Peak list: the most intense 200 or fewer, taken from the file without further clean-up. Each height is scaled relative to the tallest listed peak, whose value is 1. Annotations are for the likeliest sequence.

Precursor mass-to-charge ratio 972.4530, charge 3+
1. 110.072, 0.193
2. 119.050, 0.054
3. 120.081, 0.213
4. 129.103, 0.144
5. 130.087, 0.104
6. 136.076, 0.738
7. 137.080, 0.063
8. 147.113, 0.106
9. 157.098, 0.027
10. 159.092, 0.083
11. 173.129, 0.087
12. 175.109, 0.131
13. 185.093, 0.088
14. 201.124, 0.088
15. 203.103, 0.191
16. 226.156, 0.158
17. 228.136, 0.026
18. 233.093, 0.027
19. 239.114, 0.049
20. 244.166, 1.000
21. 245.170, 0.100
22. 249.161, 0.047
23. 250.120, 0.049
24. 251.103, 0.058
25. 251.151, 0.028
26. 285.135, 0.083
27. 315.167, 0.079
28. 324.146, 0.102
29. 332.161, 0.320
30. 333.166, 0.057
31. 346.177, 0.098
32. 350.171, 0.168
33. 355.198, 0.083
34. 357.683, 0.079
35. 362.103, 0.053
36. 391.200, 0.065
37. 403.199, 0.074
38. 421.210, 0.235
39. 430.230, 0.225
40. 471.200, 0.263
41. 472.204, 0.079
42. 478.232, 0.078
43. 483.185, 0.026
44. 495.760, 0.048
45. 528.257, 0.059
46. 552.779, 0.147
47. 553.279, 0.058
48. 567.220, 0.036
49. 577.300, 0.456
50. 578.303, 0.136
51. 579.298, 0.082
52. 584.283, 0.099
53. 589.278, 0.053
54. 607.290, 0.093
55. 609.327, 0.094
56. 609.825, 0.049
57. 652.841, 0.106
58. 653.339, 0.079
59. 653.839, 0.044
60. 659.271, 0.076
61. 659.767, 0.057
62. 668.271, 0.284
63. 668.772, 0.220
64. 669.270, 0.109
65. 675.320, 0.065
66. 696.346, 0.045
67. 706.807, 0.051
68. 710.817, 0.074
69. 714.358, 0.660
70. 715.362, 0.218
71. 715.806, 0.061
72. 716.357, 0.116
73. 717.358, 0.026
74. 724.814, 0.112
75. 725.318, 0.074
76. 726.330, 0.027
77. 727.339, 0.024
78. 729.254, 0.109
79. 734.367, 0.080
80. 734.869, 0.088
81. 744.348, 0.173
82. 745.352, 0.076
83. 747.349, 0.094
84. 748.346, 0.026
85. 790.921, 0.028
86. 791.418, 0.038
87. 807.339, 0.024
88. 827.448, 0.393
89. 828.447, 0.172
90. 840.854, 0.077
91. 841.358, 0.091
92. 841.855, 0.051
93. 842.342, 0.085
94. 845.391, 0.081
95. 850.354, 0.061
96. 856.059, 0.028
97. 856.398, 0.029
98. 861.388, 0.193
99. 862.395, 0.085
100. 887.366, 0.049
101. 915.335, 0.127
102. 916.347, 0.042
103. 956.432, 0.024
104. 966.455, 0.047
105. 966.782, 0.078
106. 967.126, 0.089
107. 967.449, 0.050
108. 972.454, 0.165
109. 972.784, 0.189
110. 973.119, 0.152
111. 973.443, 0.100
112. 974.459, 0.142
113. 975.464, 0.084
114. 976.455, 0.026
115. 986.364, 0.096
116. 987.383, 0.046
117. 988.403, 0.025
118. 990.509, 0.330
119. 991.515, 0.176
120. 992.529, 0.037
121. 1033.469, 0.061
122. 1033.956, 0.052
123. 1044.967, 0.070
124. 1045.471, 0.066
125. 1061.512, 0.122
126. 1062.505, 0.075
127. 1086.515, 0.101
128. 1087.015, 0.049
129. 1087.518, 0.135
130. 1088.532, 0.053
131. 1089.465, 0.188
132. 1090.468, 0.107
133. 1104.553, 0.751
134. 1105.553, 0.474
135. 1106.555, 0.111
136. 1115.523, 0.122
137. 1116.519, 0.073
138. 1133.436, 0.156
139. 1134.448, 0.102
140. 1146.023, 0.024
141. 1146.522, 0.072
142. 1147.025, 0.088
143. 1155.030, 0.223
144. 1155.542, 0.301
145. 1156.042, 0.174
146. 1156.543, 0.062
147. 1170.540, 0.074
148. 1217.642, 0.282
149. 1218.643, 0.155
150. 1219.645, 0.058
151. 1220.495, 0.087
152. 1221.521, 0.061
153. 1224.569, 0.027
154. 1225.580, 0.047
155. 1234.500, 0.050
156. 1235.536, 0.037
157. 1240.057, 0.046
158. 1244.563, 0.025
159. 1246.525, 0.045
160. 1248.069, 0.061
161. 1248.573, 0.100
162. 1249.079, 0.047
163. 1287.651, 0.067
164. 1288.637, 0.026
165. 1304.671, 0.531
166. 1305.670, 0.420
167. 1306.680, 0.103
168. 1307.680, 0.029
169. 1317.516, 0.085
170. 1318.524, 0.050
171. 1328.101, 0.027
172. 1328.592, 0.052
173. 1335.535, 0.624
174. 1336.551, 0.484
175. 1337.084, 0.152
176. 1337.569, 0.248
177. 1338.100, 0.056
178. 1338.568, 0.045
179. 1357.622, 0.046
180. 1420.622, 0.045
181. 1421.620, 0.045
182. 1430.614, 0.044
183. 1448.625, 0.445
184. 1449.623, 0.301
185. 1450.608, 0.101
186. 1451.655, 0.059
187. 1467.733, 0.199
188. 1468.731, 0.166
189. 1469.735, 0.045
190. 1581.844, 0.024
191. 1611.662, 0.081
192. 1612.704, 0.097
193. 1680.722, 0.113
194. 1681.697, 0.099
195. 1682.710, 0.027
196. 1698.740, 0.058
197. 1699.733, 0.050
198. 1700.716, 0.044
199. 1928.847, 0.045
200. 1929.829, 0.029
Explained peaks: 110.072 [immonium H], 120.081 [immonium F], 129.103 [y1-H2O], 130.087 [y1-NH3], 136.076 [immonium Y], 137.080 [immonium Y+i], 147.113 [y1], 159.092 [immonium W], 173.129 [int(SI-CO)], 175.109 [a2], 185.093 [b2-H2O], 201.124 [int(SI)], 203.103 [b2], 226.156 [y2-H2O], 228.136 [int(IN)], 233.093 [int(YS-H2O)], 239.114 [int(HT)], 244.166 [y2], 245.170 [y2+i], 251.103 [int(YS)], 251.151 [int(LH)], 285.135 [int(HF)], 315.167 [int(SIN)], 324.146 [int(WH)], 332.161 [b3-H2O], 333.166 [b3-H2O+i], 350.171 [b3], 355.198 [y3-H2O], 357.683 [y6^2], 362.103 [int(DMD)], 391.200 [int(INY)], 403.199 [b4-H2O], 421.210 [b4], 430.230 [y4], 471.200 [int(HFGE)], 472.204 [int(HFGE)+i], 478.232 [int(YSIN)], 483.185 [int(HTED)], 495.760 [y8^2], 528.257 [int(NYLH)], 552.779 [y9^2], 553.279 [y9^2+i], 577.300 [y5], 578.303 [y5+i], 579.298 [a5], 589.278 [b5-H2O], 607.290 [b5], 609.327 [y10^2], 609.825 [y10^2+i], 652.841 [y11^2], 653.339 [y11^2+i], 653.839 [y11^2+2i], 659.271 [b11-H2O^2], 659.767 [b11-H2O^2+i], 668.271 [b11^2], 668.772 [b11^2+i], 669.270 [b11^2+2i], 696.346 [y6-H2O], 714.358 [y6], 715.362 [y6+i], 715.806 [b12-H2O^2], 716.357 [a6], 717.358 [a6+i], 724.814 [b12^2], 725.318 [b12^2+i], 734.367 [y12^2], 734.869 [y12^2+i], 744.348 [b6], 745.352 [b6+i], 790.921 [y13^2], 791.418 [y13^2+i], 827.448 [y7], 828.447 [y7+i], 840.854 [b14-H2O^2], 841.358 [b14-H2O^2+i], 841.855 [b14-H2O^2+2i], 845.391 [b7], 856.059 [y21^3], 856.398 [y21^3+i], 956.432 [b8-H2O], 966.455 [parent-H2O^3], 966.782 [parent-H2O^3+i], 972.454 [parent^3], 972.784 [parent^3+i], 973.119 [parent^3+2i], 990.509 [y8], 991.515 [y8+i], 1044.967 [b17^2], 1045.471 [b17^2+i], 1086.515 [y18^2], 1087.015 [y18^2+i], 1087.518 [y9-NH3], 1089.465 [b9], 1090.468 [b9+i], 1104.553 [y9], 1105.553 [y9+i], 1106.555 [y9+2i], 1146.023 [y19-H2O^2], 1146.522 [y19-NH3^2], 1147.025 [y19-NH3^2+i], 1155.030 [y19^2], 1217.642 [y10], 1218.643 [y10+i], 1219.645 [y10+2i], 1220.495 [b10], 1248.069 [y20^2], 1248.573 [y20^2+i], 1249.079 [y20^2+2i], 1287.651 [y11-NH3], 1304.671 [y11], 1305.670 [y11+i], 1306.680 [y11+2i], 1307.680 [y11+3i], 1317.516 [b11-H2O], 1318.524 [b11-H2O+i], 1328.101 [b22-NH3^2], 1328.592 [b22-NH3^2+i], 1335.535 [b11], 1420.622 [a12], 1421.620 [a12+i], 1430.614 [b12-H2O], 1448.625 [b12], 1449.623 [b12+i], 1467.733 [y12], 1468.731 [y12+i], 1469.735 [y12+2i], 1680.722 [b14-H2O]
Match: TTFAWHTEDMDLYSINYLHFGEPK
Confidence: confident
Chemical formula: C135H187N31O40S
Monoisotopic mass: 2914.3272 Da
Mass error: +3.4 ppm
Share of listed intensity explained: 76%
Bond coverage: 20 of 23
Measured neutral mass: 2914.337 Da
Stretches of unproven order: E8-D9, G21-E22

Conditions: The sample derives from Homo sapiens. Enzyme used for proteolysis: trypsin. These are HCD spectra.